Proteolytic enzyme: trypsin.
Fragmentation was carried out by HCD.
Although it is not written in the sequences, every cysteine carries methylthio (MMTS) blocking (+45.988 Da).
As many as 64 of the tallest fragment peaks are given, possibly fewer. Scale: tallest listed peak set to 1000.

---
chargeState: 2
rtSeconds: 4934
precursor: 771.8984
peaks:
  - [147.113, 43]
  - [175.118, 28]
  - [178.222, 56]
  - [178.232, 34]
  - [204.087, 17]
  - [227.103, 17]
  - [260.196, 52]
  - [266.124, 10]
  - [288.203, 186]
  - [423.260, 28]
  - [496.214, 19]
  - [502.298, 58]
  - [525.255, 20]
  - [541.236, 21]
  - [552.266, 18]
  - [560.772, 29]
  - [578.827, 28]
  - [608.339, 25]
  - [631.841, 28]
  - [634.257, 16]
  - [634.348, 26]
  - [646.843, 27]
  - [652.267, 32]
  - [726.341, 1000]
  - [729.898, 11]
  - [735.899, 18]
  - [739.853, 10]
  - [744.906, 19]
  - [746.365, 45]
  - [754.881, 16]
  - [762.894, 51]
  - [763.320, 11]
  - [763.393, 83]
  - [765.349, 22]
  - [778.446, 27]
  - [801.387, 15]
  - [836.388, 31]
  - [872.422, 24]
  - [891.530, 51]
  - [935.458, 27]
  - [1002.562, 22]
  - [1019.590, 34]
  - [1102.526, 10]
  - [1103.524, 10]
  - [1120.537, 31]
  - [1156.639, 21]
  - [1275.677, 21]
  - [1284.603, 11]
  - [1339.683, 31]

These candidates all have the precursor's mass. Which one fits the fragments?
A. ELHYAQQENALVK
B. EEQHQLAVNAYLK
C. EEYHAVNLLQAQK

The answer is B, EEQHQLAVNAYLK.

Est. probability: 0.99
Fragment assignments:
147.113: y1
260.196: y2
423.260: y3
525.255: b9(2+)
560.772: b10(2+)
578.827: y10(2+)
608.339: y5
634.257: b5-H2O
634.348: y11-NH3(2+)
652.267: b5
762.894: prec-H2O(2+)
763.393: prec-H2O(2+)+i
765.349: b6
778.446: y7
836.388: b7
891.530: y8
935.458: b8
1002.562: y9-NH3
1019.590: y9
1102.526: b10-H2O
1103.524: b10-H2O+i
1120.537: b10
1156.639: y10